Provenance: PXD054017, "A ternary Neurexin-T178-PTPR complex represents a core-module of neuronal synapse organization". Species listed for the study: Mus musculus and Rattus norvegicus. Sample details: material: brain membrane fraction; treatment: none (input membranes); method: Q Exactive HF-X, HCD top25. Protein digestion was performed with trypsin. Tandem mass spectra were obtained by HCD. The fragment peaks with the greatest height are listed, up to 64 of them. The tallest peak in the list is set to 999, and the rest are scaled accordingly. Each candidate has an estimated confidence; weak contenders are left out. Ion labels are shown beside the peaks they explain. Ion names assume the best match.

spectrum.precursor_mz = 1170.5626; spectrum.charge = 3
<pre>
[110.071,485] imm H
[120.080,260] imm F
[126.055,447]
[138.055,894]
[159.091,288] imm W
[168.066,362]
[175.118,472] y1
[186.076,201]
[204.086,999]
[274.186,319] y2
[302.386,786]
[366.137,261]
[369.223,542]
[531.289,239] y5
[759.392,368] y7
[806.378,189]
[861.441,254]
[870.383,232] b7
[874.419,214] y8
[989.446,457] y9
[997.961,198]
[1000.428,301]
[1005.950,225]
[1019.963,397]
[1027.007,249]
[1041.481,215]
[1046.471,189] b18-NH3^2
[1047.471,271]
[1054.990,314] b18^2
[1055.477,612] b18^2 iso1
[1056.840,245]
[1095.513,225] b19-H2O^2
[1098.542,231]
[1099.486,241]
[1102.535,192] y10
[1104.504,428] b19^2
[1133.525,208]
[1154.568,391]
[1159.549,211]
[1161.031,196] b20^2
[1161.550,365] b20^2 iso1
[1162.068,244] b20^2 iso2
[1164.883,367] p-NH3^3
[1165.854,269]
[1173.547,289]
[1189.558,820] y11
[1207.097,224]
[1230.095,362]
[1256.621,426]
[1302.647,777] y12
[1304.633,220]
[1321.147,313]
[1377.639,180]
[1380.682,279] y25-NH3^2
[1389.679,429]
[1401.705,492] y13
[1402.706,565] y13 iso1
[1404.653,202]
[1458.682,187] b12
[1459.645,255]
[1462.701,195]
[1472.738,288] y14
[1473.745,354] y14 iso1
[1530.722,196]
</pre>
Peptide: LNDGFWHEVNFVAQENHAVISIDDVEGAEVR - highly likely, 90%
Error: +0.3 ppm; Share of listed intensity explained: 46%; Backbone bonds with an ion: 13 of 30; Order not shown by the fragments: L1-H7, E8-V12, A13-H17, V25-E26, G27-E29